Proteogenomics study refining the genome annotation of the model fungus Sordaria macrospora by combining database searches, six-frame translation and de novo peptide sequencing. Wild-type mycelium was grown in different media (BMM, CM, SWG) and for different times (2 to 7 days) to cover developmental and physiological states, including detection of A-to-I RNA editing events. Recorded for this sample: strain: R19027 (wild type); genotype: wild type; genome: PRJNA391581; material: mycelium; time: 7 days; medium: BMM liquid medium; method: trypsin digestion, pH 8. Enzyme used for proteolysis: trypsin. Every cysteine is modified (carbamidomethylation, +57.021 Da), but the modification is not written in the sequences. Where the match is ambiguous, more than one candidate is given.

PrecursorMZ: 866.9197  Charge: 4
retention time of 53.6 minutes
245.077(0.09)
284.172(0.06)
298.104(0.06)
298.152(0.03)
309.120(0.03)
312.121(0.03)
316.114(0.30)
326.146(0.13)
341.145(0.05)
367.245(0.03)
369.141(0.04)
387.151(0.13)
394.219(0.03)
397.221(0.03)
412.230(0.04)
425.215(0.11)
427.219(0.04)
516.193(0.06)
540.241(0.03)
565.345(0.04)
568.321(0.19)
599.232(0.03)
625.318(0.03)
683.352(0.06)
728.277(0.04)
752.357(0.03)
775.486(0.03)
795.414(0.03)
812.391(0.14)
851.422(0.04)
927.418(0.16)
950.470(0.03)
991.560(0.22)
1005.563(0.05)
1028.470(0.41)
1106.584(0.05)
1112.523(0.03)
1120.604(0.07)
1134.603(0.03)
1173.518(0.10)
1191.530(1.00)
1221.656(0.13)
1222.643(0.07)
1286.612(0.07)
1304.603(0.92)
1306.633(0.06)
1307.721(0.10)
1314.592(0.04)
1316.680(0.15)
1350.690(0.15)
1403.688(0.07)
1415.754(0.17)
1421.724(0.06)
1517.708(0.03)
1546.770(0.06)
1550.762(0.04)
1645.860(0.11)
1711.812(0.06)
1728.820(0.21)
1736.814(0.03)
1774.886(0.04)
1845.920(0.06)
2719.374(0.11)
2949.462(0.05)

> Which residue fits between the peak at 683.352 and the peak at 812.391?
A residue mass of 129.043, that of glutamate (E), matches the observed gap of 129.039.

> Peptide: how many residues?
Peptide length = 31 residues.

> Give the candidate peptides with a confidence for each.
ADEAETEPLRPTPITDPNNVIYTDEN[+0.9840]GVQHK (0.99)

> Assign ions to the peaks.
  284.172 y2
  412.230 y3
  568.321 y5
  683.352 y6
  812.391 y7
  927.418 y8
  1028.470 y9
  1191.530 y10
  1304.603 y11
  1403.688 y12
  1728.820 y15
  2719.374 y24
  2949.462 y26
  316.114 b3
  387.151 b4
  516.193 b5
  1112.523 b10
  394.219 y3-H2O
  1173.518 y10-H2O
  1286.612 y11-H2O
  298.104 b3-H2O
  369.141 b4-H2O
  599.232 b6-H2O
  728.277 b7-H2O
  245.077 int DE
  326.146 int PNN
  367.245 int PLR
  425.215 int PNNV
  427.219 int PITD
  565.345 int PLRPT
  625.318 int PTPITD

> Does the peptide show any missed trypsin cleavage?
No missed sites.

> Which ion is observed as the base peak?
The m/z 1191.530 peak is y10, meaning the last 10 residues (YTDENGVQHK), charge 1+.